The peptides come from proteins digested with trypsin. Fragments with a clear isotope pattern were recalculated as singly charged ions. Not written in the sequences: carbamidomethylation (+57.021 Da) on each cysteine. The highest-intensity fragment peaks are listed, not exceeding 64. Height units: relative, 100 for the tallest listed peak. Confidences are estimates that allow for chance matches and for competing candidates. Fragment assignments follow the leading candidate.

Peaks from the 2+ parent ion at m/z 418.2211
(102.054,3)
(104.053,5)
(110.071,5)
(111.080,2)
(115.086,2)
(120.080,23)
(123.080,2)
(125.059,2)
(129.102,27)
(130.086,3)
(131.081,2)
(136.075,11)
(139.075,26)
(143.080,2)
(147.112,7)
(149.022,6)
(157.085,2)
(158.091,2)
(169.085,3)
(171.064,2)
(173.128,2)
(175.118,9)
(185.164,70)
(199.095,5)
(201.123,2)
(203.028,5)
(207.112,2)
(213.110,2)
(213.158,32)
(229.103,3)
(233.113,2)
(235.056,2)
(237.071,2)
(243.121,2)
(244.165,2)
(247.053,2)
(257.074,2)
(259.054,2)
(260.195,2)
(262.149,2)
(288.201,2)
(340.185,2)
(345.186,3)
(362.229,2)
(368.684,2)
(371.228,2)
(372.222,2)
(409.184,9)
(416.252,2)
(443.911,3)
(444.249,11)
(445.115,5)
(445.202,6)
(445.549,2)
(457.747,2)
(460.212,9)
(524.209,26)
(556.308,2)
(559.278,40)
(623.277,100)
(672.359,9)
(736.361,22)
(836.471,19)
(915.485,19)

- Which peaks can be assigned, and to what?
  623.28 -> y_5, 185.16 -> a_2, 559.28 -> y_5-CH4SO, 213.16 -> b_2, 524.21 -> y_4, 736.36 -> y_6, 409.18 -> y_3, 672.36 -> y_6-CH4SO, 175.12 -> y_1, 460.21 -> y_4-CH4SO, 104.05 -> immonium M, 345.19 -> y_3-CH4SO, 368.68 -> y_6 2+, 262.15 -> y_2, 158.09 -> y_1-NH3

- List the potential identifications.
  VLVDM[Oxidation]SR (confidence 99%)

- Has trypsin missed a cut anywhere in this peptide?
  There are none.

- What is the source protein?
  T-complex protein 1 subunit beta (CCT2, P78371, Homo sapiens), residues 83 to 89; it is shared, with other genes numbering 1.

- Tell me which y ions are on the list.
  y1, y2, y3, y4, y5 and y6.

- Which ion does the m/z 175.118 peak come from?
  mz=175.118; ion=y_1; description=the last residue (R), charge 1+